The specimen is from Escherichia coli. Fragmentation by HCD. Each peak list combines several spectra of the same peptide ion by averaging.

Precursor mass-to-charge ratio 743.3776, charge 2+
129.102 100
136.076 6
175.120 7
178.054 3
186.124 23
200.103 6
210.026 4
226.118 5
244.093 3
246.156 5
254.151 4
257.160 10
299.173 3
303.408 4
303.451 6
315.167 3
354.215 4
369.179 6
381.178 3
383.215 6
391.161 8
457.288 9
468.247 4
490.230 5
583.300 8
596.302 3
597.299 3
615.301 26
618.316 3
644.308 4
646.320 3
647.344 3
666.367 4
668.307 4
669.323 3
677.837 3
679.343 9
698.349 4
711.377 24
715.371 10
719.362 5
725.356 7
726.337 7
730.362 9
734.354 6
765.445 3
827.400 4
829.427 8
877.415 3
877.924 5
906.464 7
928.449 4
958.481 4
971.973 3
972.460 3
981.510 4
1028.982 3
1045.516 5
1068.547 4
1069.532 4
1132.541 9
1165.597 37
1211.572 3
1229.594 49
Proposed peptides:
#1 AGKPSSEVSM(ox)IHAR - very high
Modifications: oxidation on M10 | Chemical formula: C61H104N20O21S | Source protein: Osmotically-inducible putative lipoprotein OsmE (osmE, P0ADB1) | Organism: Escherichia coli
Ions assigned: [(175.120, "y1"), (246.156, "y2"), (257.160, "b3"), (354.215, "b4"), (383.215, "y3"), (583.300, "y11-CH4SO++"), (615.301, "y11++"), (647.344, "y12-CH4SO++"), (666.367, "y6-CH4SO"), (679.343, "y12++"), (711.377, "parent-CH4SO++"), (730.362, "y6"), (734.354, "parent-H2O++"), (765.445, "y7-CH4SO"), (829.427, "y7"), (958.481, "y8"), (972.460, "b10-H2O"), (981.510, "y9-CH4SO"), (1045.516, "y9"), (1068.547, "y10-CH4SO"), (1069.532, "y10-CH4SO M+1"), (1132.541, "y10"), (1165.597, "y11-CH4SO"), (1211.572, "y11-H2O"), (1229.594, "y11")]